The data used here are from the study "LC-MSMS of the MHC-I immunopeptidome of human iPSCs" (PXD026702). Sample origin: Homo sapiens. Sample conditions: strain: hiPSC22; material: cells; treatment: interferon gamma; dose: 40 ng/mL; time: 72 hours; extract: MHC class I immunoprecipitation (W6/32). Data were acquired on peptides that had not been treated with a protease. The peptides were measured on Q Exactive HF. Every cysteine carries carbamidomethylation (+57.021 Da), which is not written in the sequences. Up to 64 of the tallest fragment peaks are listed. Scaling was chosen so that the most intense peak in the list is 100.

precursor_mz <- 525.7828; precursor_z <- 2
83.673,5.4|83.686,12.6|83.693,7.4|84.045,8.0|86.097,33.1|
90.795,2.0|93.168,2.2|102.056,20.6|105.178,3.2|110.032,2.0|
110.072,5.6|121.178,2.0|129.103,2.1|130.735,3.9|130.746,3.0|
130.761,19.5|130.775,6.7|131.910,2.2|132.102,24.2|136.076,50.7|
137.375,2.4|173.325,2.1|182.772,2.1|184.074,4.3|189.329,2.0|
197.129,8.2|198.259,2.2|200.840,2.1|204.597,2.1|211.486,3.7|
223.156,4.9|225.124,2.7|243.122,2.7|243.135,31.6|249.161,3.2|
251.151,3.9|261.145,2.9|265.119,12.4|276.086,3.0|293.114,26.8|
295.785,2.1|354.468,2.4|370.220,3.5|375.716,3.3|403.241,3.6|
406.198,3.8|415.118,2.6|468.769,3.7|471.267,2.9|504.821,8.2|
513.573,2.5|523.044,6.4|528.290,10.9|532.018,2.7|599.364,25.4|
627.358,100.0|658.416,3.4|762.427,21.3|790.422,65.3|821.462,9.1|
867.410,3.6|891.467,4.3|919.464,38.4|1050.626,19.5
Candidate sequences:
#1 NRVTGVYEL (secure, 99%)
Modifications: none; Chemical formula: C46H75N13O15; Error: +0.5 ppm; Backbone bonds with an ion: 6 of 8; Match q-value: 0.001; Protein's organism: Homo sapiens; Observed mass: 1049.551 Da
Peak labels:
  132.102 y1
  261.145 y2
  370.220 b3
  471.267 b4
  528.290 b5
  627.358 b6
  790.422 b7
  919.464 b8
  243.135 y2-H2O
  406.198 y3-H2O
  599.364 a6
  762.427 a7
  891.467 a8
  265.119 internal YE-CO
  293.114 internal YE
  84.045 immonium E-H2O
  86.097 immonium L/I
  102.056 immonium E
  136.076 immonium Y